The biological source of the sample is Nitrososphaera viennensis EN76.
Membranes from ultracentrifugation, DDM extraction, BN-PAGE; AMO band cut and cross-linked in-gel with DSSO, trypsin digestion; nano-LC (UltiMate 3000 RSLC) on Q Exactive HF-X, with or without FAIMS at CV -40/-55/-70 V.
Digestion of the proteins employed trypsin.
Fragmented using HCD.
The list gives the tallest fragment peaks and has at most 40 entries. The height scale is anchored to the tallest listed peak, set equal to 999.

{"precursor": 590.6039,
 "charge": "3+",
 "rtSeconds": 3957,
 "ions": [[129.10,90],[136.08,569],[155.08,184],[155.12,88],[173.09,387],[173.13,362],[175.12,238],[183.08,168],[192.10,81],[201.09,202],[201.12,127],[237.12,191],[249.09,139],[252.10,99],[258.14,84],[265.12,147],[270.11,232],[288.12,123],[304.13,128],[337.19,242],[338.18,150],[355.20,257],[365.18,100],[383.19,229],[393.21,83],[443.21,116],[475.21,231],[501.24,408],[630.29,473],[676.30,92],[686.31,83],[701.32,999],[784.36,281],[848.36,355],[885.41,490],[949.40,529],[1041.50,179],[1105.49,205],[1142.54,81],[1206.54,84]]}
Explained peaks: {"175.12": "y1", "338.18": "y2", "501.24": "y3", "630.29": "y4", "701.32": "y5", "848.36": "y6", "949.40": "y7", "475.21": "y7^2", "1105.49": "y9", "1206.54": "y10", "201.09": "b2", "288.12": "b3", "784.36": "y6-CH4SO", "443.21": "y7-CH4SO^2", "1041.50": "y9-CH4SO", "1142.54": "y10-CH4SO", "676.30": "y11-H2O^2", "183.08": "b2-H2O", "270.11": "b3-H2O", "383.19": "b4-H2O", "173.09": "a2", "885.41": "prec^2", "173.13": "internal-SI-CO", "201.12": "internal-SI", "237.12": "internal-YT-CO", "249.09": "internal-TM[Oxidation]", "258.14": "internal-TGV", "265.12": "internal-YT", "136.08": "Y immonium"}
Candidate: EASIYTGVTM[Oxidation]AEYYR, probability 99%
Molecular formula: C78H116N18O27S | Monoisotopic mass: 1768.7978 Da | Precursor error: -4.5 ppm | Backbone bonds with an ion: 11 of 14 | From protein: A-type ATP synthase subunit A (atpA, A0A060HN08) | Location: 307-321 | Taxon: Nitrososphaera viennensis | Neutral mass: 1768.790 Da